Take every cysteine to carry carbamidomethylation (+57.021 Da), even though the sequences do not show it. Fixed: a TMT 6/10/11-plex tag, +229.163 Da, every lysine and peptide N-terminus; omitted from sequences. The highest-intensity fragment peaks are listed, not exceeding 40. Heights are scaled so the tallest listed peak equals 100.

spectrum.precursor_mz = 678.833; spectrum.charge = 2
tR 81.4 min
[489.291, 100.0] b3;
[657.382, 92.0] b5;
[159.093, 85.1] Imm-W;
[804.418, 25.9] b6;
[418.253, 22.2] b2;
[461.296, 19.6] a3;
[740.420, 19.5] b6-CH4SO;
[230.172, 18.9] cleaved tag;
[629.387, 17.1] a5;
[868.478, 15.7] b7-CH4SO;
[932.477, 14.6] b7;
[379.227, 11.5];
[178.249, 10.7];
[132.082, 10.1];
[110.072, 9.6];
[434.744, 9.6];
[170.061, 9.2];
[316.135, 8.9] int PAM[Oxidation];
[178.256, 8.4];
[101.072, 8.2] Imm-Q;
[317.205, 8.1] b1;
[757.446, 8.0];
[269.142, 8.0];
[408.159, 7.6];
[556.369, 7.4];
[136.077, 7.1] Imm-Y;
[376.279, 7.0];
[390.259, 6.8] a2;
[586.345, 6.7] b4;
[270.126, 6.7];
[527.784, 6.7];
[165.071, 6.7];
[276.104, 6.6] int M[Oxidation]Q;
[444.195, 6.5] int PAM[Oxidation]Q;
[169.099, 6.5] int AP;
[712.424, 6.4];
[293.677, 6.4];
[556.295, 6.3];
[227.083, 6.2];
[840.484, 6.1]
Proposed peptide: STAPAM[Oxidation]QWGY - 99%
Chemical formula: C58[13C]4H90N13[15N]O18S | Calculated mass: 1355.6383 Da | Share of listed intensity explained: 76% | Bonds covered: 7 of 9 | Source protein: Small ribosomal subunit protein uS12 (rpsL, B8G1W1) | Location: 19-28 | Protein's organism: Desulfitobacterium hafniense | Observed mass: 1355.651 Da | Cleavage: one end was not made by the enzyme | Order not shown by the fragments: W8-Y10

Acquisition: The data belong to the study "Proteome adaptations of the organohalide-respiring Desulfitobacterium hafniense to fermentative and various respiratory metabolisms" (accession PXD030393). Species of origin: Desulfitobacterium hafniense DCB-2. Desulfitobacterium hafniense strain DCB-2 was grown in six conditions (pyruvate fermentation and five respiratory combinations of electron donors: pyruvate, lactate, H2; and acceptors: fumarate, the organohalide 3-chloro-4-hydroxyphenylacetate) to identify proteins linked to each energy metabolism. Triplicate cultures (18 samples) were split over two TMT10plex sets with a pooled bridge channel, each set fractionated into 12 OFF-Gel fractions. Sample details: strain: DCB-2; material: cells; extract: OFF-Gel peptide fraction; fraction: 04. enzyme=trypsin. Instrument: Orbitrap Fusion Lumos; fragmentation: HCD.